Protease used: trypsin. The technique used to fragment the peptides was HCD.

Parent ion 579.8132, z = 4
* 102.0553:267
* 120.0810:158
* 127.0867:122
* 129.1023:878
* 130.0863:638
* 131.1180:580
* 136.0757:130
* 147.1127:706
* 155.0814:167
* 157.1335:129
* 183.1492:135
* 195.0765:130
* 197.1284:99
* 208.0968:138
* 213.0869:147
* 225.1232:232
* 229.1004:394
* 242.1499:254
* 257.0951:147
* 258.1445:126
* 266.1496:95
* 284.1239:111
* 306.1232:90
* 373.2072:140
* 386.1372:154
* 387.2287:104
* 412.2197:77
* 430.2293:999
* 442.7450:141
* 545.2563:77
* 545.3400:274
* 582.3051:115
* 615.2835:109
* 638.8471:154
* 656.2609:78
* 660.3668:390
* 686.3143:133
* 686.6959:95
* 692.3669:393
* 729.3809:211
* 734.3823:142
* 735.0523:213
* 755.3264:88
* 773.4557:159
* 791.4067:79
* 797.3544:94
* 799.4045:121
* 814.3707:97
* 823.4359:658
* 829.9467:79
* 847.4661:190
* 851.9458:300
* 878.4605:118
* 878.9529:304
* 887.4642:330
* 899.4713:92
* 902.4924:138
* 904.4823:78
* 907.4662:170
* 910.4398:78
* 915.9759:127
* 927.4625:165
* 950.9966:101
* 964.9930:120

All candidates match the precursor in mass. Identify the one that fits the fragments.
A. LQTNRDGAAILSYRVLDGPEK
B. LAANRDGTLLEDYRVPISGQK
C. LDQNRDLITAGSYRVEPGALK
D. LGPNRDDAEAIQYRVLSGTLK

The peptide is LQTNRDGAAILSYRVLDGPEK (A). Matched b and y ions: 11 for A, 3 for B, 4 for C and 2 for D.

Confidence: high
Matched peaks: imm. E (102.0553) | y1-H2O (129.1023) | y1-NH3 (130.0863) | imm. Y (136.0757) | y1 (147.1127) | b2-NH3 (225.1232) | b2 (242.1499) | y2-H2O (258.1445) | internal GPE (284.1239) | y3 (373.2072) | y4-H2O (412.2197) | y4 (430.2293) | y5 (545.2563) | y10++ (582.3051) | y11++ (638.8471) | y19+++ (692.3669) | y20+++ (735.0523) | b15++ (829.9467) | a9 (899.4713) | b9-NH3 (910.4398) | b9 (927.4625)